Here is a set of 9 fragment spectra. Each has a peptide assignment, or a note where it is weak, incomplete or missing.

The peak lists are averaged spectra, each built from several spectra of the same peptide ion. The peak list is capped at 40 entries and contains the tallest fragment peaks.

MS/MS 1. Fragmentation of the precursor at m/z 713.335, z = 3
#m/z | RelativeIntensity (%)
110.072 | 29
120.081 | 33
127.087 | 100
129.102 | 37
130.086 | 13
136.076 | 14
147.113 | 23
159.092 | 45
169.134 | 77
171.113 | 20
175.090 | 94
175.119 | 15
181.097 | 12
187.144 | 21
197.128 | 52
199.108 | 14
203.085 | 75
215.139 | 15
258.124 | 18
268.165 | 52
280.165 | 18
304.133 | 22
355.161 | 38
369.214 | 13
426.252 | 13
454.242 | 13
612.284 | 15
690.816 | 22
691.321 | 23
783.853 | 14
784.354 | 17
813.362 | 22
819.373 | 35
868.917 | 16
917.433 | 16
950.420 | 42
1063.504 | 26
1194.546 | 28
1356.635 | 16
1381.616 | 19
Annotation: 1381.62 is y10, 691.32 is y10²⁺, 784.35 is y11²⁺, 203.09 is b2, 304.13 is b3, 175.09 is a2, 268.17 is int(PVA), 369.21 is int(TPVA), 454.24 is int(PVAW), 110.07 is immonium H, 136.08 is immonium Y, 159.09 is immonium W
Best match: AMTPVAWWMLHEETVYK(+45.99) [0.90]
Species: Escherichia coli

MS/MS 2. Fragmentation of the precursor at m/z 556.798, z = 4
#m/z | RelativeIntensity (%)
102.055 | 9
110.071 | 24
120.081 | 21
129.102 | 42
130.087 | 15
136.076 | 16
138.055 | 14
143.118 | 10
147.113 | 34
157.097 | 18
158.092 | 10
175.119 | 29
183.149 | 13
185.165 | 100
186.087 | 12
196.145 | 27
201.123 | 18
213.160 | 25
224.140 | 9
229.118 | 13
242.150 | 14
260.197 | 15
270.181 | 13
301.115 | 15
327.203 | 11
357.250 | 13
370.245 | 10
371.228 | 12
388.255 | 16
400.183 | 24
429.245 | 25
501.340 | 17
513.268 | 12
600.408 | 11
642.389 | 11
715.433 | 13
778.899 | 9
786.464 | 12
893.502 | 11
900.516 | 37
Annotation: 147.11 is y1, 260.20 is y2, 357.25 is y3, 778.90 is y16²⁺, 157.10 is b2, 270.18 is b3, 130.09 is y1-NH3, 129.10 is a2, 102.06 is immonium E, 110.07 is immonium H
Best match: VGLIGVEPGGHGIETGEHGAPLK [0.90]
Species: Escherichia coli

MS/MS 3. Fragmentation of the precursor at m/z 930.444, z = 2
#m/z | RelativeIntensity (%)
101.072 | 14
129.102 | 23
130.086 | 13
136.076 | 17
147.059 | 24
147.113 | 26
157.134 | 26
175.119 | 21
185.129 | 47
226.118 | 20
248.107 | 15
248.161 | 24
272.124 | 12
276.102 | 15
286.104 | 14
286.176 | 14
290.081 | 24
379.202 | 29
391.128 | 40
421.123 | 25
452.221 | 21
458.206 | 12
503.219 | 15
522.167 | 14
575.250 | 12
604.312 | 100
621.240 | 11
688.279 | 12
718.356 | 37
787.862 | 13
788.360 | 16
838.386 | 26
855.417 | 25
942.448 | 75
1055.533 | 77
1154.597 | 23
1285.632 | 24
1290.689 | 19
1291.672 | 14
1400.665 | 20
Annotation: 147.11 is y1, 248.16 is y2, 379.20 is y3, 604.31 is y5, 718.36 is y6, 855.42 is y7, 942.45 is y8, 1055.53 is y9, 1154.60 is y10, 1285.63 is y11, 1400.67 is y12, 787.86 is y13²⁺, 838.39 is y14²⁺, 185.13 is b2, 286.18 is b3, 575.25 is b5, 129.10 is y1-H2O, 130.09 is y1-NH3, 688.28 is b6-H2O, 157.13 is a2, 226.12 is int(PQ), 248.11 is int(TC(+71.04)-CO), 276.10 is int(TC(+71.04)), 290.08 is int(C(+71.04)D), 391.13 is int(TC(+71.04)D), 421.12 is int(C(+71.04)DM), 452.22 is int(ISHN), 458.21 is int(PQMT), 522.17 is int(TC(+71.04)DM), 101.07 is immonium Q, 788.36 is y13²⁺ 13C
Best match: LATC(+71.04)DMVISHNPQMTK [0.99]
Species: Escherichia coli

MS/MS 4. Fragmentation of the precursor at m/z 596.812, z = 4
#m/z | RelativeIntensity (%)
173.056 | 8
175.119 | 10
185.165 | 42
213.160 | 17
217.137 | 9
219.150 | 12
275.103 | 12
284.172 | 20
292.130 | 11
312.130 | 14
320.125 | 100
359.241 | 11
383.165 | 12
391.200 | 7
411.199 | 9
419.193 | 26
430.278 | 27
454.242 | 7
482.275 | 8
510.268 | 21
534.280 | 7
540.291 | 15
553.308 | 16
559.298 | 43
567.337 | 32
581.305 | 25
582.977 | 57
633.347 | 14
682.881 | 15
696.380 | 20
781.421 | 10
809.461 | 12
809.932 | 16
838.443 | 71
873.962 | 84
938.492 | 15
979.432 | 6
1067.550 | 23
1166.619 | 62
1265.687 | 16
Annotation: 175.12 is y1, 359.24 is y3, 430.28 is y4, 567.34 is y5, 284.17 is y5²⁺, 696.38 is y6, 809.46 is y7, 1067.55 is y9, 534.28 is y9²⁺, 1166.62 is y10, 1265.69 is y11, 633.35 is y11²⁺, 682.88 is y12²⁺, 173.06 is b2, 320.13 is b3, 419.19 is b4, 292.13 is a3, 391.20 is a4, 185.17 is int(VI-CO), 213.16 is int(VI)
Best match: DGFVIA(+42.05)GGGGM(+15.99)VVVEELEHALAR [0.99]
Species: Escherichia coli

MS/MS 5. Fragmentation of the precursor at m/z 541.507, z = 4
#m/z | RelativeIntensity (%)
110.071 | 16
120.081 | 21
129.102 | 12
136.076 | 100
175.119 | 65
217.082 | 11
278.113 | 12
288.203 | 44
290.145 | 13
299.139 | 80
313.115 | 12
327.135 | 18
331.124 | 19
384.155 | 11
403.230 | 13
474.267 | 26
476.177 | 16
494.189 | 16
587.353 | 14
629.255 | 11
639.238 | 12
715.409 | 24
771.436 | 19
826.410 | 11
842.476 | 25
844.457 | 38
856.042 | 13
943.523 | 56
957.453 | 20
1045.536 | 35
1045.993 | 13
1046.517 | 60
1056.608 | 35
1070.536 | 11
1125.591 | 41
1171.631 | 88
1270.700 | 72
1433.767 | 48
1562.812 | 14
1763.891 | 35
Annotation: 175.12 is y1, 290.15 is y2, 403.23 is y3, 474.27 is y4, 587.35 is y5, 715.41 is y6, 844.46 is y7, 943.52 is y8, 1056.61 is y9, 1171.63 is y10, 1270.70 is y11, 1433.77 is y12, 1562.81 is y13, 327.14 is b2, 384.16 is b3, 299.14 is a2, 278.11 is int(YGG), 136.08 is immonium Y
Best match: YYGGC(+57.02)EYVDIVEQLAIDR [0.99]
Species: Escherichia coli

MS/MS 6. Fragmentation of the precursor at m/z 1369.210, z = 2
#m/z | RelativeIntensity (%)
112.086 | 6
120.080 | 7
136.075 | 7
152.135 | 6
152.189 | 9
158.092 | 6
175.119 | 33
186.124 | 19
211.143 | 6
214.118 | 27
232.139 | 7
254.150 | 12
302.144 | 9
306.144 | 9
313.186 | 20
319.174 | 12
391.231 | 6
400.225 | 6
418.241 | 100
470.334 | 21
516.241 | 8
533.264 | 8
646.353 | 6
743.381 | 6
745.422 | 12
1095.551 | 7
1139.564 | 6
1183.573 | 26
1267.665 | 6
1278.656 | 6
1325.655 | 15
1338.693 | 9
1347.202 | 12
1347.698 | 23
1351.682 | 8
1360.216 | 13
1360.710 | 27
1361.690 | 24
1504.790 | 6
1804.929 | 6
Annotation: 175.12 is y1, 232.14 is y2, 319.17 is y3, 418.24 is y4, 533.26 is y5, 745.42 is y7, 646.35 is b6, 158.09 is y1-NH3, 302.14 is y3-NH3, 400.23 is y4-H2O, 516.24 is y5-NH3, 254.15 is b3-H2O, 743.38 is b7-NH3, 1278.66 is b12-NH3, 1360.22 is precursor-H2O²⁺, 1360.71 is precursor-NH3²⁺, 186.12 is int(VN-CO), 214.12 is int(VN), 306.14 is int(TGF), 112.09 is immonium R-NH3, 120.08 is immonium F
Best match: LTGFLNNITLGELVNNQEVLDVSGR with a sodium ion in place of a proton (+21.982 Da); the site is not settled [0.90]
Species: Escherichia coli

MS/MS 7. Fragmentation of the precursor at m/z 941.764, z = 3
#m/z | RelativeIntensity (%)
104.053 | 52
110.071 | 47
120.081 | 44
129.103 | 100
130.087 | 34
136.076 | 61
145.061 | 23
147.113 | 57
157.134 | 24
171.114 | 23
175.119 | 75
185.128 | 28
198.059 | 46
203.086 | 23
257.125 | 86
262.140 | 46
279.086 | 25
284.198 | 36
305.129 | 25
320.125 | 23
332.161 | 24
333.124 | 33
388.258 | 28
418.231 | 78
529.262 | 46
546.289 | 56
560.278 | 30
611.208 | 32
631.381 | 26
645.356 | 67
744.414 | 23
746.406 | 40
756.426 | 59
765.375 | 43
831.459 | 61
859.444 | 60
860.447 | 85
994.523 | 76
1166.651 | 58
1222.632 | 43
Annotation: 147.11 is y1, 262.14 is y2, 418.23 is y4, 546.29 is y5, 645.36 is y6, 831.46 is y8, 994.52 is y9, 1222.63 is y11, 129.10 is y1-H2O, 130.09 is y1-NH3, 529.26 is y5-NH3, 333.12 is int(SGGM), 104.05 is immonium M, 136.08 is immonium Y
Best match: WVISM(+15.99)GAC(+57.02)ANSGGMYDIYSVVQGVDK [0.35]; WVISMGAC(+57.02)ANSGGM(+15.99)YDIYSVVQGVDK [0.30]; W(+15.99)VISMGAC(+57.02)ANSGGMYDIYSVVQGVDK [0.20]
Species: Escherichia coli

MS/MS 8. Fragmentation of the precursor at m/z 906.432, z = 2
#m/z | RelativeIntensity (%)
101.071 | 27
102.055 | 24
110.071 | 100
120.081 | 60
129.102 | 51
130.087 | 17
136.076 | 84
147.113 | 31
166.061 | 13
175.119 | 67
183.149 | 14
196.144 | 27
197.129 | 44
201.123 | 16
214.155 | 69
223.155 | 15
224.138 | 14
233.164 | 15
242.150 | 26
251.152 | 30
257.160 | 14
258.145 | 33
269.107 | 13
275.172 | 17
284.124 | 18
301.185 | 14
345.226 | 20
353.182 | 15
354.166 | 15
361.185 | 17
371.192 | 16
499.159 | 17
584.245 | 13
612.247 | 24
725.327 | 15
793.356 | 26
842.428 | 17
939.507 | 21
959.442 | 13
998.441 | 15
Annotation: 147.11 is y1, 275.17 is y2, 242.15 is b2, 371.19 is b3, 129.10 is y1-H2O, 130.09 is y1-NH3, 257.16 is y2-H2O, 258.15 is y2-NH3, 224.14 is b2-H2O, 353.18 is b3-H2O, 354.17 is b3-NH3, 101.07 is a1, 214.16 is a2, 102.06 is immonium E, 120.08 is immonium F
Best match: QIEAGAPADLFISADQK with a potassium ion in place of a proton (+37.956 Da); the site is not settled [0.90]
Species: Escherichia coli

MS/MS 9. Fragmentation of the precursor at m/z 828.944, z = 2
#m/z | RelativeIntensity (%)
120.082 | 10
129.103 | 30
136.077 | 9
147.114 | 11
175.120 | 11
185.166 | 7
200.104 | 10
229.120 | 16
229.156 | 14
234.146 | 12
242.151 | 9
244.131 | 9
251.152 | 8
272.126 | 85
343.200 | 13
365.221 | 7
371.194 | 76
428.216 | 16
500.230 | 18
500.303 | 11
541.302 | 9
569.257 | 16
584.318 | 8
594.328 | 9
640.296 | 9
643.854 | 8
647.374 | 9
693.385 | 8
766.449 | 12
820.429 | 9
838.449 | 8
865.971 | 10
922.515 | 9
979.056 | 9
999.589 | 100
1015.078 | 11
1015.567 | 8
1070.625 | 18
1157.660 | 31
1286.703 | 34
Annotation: 147.11 is y1, 234.15 is y2, 647.37 is y6, 999.59 is y10, 500.30 is y10²⁺, 1070.63 is y11, 1157.66 is y12, 1286.70 is y13, 643.85 is y13²⁺, 693.39 is y14²⁺, 272.13 is b2, 371.19 is b3, 129.10 is y1-H2O, 569.26 is b5-H2O, 640.30 is b6-H2O, 244.13 is a2, 343.20 is a3, 820.43 is precursor-NH3²⁺, 229.12 is int(VE)
Best match: (+43.01)-DLVESAPAALKEGVSK [0.99]
Species: Escherichia coli

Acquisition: Organism: Escherichia coli. Fragmentation = HCD.